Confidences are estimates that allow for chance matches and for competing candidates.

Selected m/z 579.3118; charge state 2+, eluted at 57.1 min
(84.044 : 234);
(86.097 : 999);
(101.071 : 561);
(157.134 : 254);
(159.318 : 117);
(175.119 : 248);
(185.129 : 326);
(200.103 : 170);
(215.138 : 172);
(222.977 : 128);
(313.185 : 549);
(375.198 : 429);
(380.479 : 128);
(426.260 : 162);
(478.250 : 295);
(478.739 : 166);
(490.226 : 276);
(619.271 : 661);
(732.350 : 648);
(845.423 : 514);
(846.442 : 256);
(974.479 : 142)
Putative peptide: IAQLIEDAER
Match confidence: 99%
Modifications: none; Bond coverage: 7 of 9; Organism: Streptococcus pneumoniae
Fragment ions:
imm(E-H2O): 84.044
imm(L/I): 86.097
imm(Q): 101.071
a(2)+: 157.134
y(1)+: 175.119
b(2)+: 185.129
int AQ: 200.103
b(3)+: 313.185
y(3)+: 375.198
y(8)-H2O++: 478.250
y(8)-NH3++: 478.739
y(4)+: 490.226
y(5)+: 619.271
y(6)+: 732.350
y(7)+: 845.423

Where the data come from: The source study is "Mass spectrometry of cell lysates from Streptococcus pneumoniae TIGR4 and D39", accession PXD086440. Species in the dataset: Streptococcus pneumoniae TIGR4 and Streptococcus pneumoniae D39. The peptides come from proteins digested with trypsin. Acquisition: HCD on Q Exactive HF.